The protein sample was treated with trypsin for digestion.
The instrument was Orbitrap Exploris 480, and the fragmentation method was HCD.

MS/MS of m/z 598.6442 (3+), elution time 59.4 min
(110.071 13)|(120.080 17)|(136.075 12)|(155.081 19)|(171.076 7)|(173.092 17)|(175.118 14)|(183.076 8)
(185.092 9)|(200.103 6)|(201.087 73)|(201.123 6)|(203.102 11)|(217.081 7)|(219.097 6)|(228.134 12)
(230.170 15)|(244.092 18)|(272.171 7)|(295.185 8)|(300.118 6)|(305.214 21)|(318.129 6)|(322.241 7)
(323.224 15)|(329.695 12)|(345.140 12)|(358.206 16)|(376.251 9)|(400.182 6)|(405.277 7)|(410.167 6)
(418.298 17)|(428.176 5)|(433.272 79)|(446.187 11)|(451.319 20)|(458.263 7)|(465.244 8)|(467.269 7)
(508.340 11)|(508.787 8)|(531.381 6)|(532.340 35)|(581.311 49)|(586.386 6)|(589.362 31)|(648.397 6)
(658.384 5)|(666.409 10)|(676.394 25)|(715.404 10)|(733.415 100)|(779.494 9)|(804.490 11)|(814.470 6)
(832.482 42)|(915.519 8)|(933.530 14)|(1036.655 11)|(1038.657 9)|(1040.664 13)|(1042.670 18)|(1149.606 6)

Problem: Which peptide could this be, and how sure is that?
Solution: [TMTpro]-QVGSGVTTDQVQAEA
Chance of being right: 0.99

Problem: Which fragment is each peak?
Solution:
y2: 219.10
b1: 433.27
b2: 532.34
b3: 589.36
b4: 676.39
b5: 733.42
b6: 832.48
b7: 933.53
b9: 1149.61
y2-H2O: 201.09
y4-H2O: 400.18
b4-H2O: 658.38
b5-H2O: 715.40
b6-H2O: 814.47
b7-H2O: 915.52
a1: 405.28
a4: 648.40
a6: 804.49
internal TT-H2O: 185.09
internal QA: 200.10
internal VT: 201.12
internal TT: 203.10
internal TD: 217.08
internal QV: 228.13
internal DQ: 244.09
internal TTD-H2O: 300.12
internal TTD: 318.13
internal TDQ: 345.14
internal TTDQ: 446.19
cleaved tag: 305.21

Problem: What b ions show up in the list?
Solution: b1, b2, b3, b4, b5, b6, b7 and b9.

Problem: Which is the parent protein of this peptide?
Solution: Immunoglobulin heavy constant mu (IGHM, P01871), residues 154 to 168 (shared; other genes: 1).

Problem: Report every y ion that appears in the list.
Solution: y2.

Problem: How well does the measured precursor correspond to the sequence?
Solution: Since the calculated m/z is 598.6449, the error works out to -1.1 ppm.